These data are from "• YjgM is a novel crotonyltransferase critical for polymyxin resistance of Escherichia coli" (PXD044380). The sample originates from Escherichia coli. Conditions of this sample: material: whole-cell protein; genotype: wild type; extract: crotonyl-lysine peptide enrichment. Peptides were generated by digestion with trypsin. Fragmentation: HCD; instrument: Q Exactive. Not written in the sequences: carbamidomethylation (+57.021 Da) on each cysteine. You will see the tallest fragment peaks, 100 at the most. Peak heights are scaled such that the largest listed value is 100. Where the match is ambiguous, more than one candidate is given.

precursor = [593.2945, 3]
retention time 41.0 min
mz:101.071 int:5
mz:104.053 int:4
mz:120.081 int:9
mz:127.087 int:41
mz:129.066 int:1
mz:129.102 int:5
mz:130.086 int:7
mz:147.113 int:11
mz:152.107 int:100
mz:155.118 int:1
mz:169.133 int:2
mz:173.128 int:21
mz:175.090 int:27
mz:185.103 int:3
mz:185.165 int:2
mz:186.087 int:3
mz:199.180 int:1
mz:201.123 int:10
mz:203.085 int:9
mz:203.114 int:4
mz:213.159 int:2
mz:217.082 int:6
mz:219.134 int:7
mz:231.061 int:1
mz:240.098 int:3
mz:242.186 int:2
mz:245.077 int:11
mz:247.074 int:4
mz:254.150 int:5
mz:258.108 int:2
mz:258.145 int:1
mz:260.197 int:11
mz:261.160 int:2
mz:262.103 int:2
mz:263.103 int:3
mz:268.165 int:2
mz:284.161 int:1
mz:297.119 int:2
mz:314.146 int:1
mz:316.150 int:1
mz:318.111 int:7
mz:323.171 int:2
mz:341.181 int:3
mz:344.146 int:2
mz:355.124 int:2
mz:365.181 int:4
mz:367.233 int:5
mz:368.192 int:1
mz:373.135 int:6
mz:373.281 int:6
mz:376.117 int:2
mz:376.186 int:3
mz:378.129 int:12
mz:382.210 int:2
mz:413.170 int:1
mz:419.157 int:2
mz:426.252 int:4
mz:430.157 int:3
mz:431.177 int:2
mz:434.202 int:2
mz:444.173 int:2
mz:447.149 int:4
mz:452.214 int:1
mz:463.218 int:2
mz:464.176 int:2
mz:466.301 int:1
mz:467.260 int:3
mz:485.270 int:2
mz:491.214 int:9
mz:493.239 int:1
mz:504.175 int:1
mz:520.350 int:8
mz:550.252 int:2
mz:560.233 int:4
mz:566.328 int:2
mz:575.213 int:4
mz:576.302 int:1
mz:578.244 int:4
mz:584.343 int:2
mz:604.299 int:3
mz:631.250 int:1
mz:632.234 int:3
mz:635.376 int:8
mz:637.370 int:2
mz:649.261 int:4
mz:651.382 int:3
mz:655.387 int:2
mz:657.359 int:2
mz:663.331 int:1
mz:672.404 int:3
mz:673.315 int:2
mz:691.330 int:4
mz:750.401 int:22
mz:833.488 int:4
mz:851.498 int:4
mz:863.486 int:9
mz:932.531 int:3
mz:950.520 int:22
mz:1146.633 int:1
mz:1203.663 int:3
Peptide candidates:
#1 AMDEQGK(cr)SLDDFLIK | firm, 99%
Modifications: crotonylation on K7
Elemental formula: C78H124N18O27S
Monoisotopic mass: 1776.8604 Da
Explained intensity: 42%
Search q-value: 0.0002
From protein: DNA-binding protein H-NS (hns, P0ACG0)
Residues: 122-136
Protein's organism: Escherichia coli
Measured neutral mass: 1776.862 Da
Residues the ladder does not order: A1-M2, E4-Q5
Labelled peaks: 147.113 (y1), 260.197 (y2), 373.281 (y3), 520.350 (y4), 635.376 (y5), 750.401 (y6), 863.486 (y7), 950.520 (y8), 1146.633 (y9), 1203.663 (y10), 203.085 (b2), 318.111 (b3), 575.213 (b5), 632.234 (b6), 129.102 (y1-H2O), 130.086 (y1-NH3), 242.186 (y2-H2O), 657.359 (y11-H2O 2+), 175.090 (a2), 316.150 (internal SLD), 323.171 (internal GK(cr)S-H2O), 341.181 (internal GK(cr)S), 344.146 (internal LDD), 355.124 (internal DEQ-H2O), 373.135 (internal DEQ), 376.117 (internal MDE), 376.186 (internal DFL), 378.129 (internal DDF), 382.210 (internal QGK(cr)), 430.157 (internal DEQG), 431.177 (internal SLDD), 491.214 (internal LDDF), 504.175 (internal MDEQ), 101.071 (Q immonium), 104.053 (M immonium), 120.081 (F immonium)